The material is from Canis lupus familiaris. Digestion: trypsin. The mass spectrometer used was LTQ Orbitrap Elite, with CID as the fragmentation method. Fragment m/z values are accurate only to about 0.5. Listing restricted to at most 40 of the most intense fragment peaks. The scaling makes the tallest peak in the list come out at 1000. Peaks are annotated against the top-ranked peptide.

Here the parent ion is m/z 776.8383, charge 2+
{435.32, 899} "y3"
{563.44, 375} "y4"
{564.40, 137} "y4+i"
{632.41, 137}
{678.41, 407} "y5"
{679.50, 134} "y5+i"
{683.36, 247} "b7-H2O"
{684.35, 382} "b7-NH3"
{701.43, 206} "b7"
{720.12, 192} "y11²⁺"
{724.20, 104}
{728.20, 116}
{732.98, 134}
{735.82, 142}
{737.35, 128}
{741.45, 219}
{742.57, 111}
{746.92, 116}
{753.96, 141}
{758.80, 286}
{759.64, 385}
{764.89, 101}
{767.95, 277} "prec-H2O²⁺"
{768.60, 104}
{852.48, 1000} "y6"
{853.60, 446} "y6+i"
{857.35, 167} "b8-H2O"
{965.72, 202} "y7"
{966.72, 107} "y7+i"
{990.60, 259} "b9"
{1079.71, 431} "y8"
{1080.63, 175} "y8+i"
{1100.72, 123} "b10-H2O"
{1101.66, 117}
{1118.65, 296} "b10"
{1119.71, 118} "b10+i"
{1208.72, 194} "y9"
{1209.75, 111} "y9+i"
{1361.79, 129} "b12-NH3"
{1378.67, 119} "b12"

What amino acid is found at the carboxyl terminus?
R = arginine.

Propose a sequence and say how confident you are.
GGTEENLC[Propionamide]DQPYR
Estimated confidence: probable, 90%

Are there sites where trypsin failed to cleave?
It has none.

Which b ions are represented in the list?
b7, b9, b10 and b12.

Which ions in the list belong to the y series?
y3, y4, y5, y6, y7, y8, y9 and y11.